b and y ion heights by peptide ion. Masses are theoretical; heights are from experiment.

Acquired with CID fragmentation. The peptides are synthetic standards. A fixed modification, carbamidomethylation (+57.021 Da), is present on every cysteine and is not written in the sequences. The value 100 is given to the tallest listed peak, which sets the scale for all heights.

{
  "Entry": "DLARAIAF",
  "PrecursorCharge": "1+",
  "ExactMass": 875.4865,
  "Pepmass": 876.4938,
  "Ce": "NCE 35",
  "mz": [421.245,456.257,527.294,577.346,640.378,648.383,711.415,761.467],
  "ab": [1,6,3,3,5,4,16,100],
  "assignment": ["y4","b4","b5","y5","b6","y6","b7","y7"]
}

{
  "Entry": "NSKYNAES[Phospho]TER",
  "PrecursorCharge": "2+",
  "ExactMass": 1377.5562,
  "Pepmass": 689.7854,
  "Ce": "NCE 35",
  "mz": [304.162,330.177,405.209,493.241,572.208,589.248,607.283,632.764,678.321,772.287,807.363,886.330,1049.394,1177.489,1204.452],
  "ab": [1,6,6,10,10,65,6,100,2,7,5,11,32,7,2],
  "assignment": ["y2","b3","y3","b4","y4","y9²⁺","b5","y10²⁺","b6","y6","b7","y7","y8","y9","b10"]
}

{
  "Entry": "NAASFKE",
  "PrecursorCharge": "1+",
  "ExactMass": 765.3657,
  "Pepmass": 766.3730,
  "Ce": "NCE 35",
  "mz": [257.124,276.155,344.156,423.224,491.225,510.256,581.293,619.320,652.330],
  "ab": [25,74,23,71,52,100,65,30,23],
  "assignment": ["b3","y2","b4","y3","b5","y4","y5","b6","y6"]
}

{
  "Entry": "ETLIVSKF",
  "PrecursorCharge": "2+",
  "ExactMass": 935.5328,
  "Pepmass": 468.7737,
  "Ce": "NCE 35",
  "mz": [166.086,231.098,294.181,297.186,344.182,353.729,381.213,386.234,457.266,480.282,556.334,593.366,643.366,706.450,771.461],
  "ab": [17,4,9,1,4,4,77,8,10,100,7,14,3,8,20],
  "assignment": ["y1","b2","y2","y5²⁺","b3","y6²⁺","y3","b7²⁺","b4","y4","b5","y5","b6","y6","b7"]
}

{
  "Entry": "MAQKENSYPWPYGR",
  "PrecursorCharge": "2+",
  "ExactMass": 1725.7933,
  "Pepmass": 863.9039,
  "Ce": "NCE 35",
  "mz": [331.143,395.204,459.238,492.257,570.267,588.281,634.788,678.336,698.836,702.324,748.337,762.865,775.389,776.848,789.356,798.384,938.452,952.419,1025.484,1049.472,1139.527,1235.551,1268.569,1332.604,1396.664,1495.667,1552.689],
  "ab": [3,3,3,43,10,10,1,7,17,6,2,9,100,3,9,4,26,29,16,2,30,25,34,1,9,4,2],
  "assignment": ["b3","y3","b4","y4","y9²⁺","b5","y10²⁺","y5","y11²⁺","b6","b12²⁺","y12²⁺","y6","b13²⁺","b7","y13²⁺","y7","b8","y8","b9","y9","b10","y10","b11","y11","b12","b13"]
}

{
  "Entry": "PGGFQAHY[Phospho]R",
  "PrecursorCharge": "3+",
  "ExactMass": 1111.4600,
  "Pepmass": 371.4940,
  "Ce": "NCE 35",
  "mz": [155.081,278.107,313.626,348.167,359.171,377.655,418.149,451.189,479.700,487.230,508.211,555.208,558.267,626.245],
  "ab": [2,9,3,3,1,1,9,3,21,3,100,9,2,5],
  "assignment": ["b2","y3²⁺","y4²⁺","b7²⁺","b4","y5²⁺","y2","y6²⁺","y7²⁺","b5","y8²⁺","y3","b6","y4"]
}

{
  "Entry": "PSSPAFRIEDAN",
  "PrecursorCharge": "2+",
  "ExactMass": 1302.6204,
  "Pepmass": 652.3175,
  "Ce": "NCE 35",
  "mz": [204.098,272.124,319.125,372.195,428.737,432.714,440.214,448.167,468.233,493.259,516.759,550.772,560.275,561.251,586.291,587.282,603.791,717.353,743.383,856.468,864.421,935.458,985.510,1032.511,1100.537,1119.543,1171.574,1206.575],
  "ab": [2,10,7,3,4,2,7,4,3,12,15,100,25,11,38,20,11,13,12,15,29,9,20,63,10,30,11,11],
  "assignment": ["y2","b3","y3","b7²⁺","b8²⁺","y7²⁺","b5","y4","y8²⁺","b9²⁺","y9²⁺","b10²⁺","y10²⁺","y5","b11²⁺","b6","y11²⁺","y6","b7","b8","y7","y8","b9","y9","b10","y10","b11","y11"]
}

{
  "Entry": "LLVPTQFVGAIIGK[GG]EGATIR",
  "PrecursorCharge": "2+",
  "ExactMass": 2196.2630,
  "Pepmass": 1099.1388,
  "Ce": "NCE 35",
  "mz": [389.251,460.288,517.309,524.344,646.352,652.403,773.441,799.471,837.470,840.988,887.994,888.490,898.540,905.017,936.521,945.511,955.561,986.055,1012.083,1026.598,1042.597,1058.595,1139.682,1171.679,1242.716,1252.766,1299.738,1309.788,1398.806,1545.875,1551.926,1673.933,1680.968,1774.981,1809.027,1872.034],
  "ab": [2,3,6,1,9,1,1,7,2,1,2,8,5,1,100,38,3,18,2,6,10,31,7,12,7,5,35,2,15,9,3,1,3,1,1,6],
  "assignment": ["y3","y4","y5","b5","y6","b6","y14²⁺","b7","y15²⁺","b15²⁺","y16²⁺","y7","b8","b17²⁺","y17²⁺","y8","b9","y18²⁺","b19²⁺","b10","y19²⁺","y9","b11","y10","y11","b12","y12","b13","y13","y14","b14","y15","b15","y16","b17","y17"]
}

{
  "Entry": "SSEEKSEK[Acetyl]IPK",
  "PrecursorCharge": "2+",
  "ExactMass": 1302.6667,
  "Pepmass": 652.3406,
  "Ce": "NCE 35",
  "mz": [244.166,304.114,357.250,433.157,436.266,474.219,500.787,527.355,530.761,561.251,565.309,579.288,608.825,656.398,743.430,777.326,871.525,947.432,1000.567,1060.516,1129.610],
  "ab": [47,3,6,12,3,3,18,15,2,6,13,2,10,2,58,11,23,14,15,100,2],
  "assignment": ["y2","b3","y3","b4","y7²⁺","b8²⁺","y8²⁺","y4","b9²⁺","b5","y9²⁺","b10²⁺","y10²⁺","y5","y6","b7","y7","b8","y8","b9","y9"]
}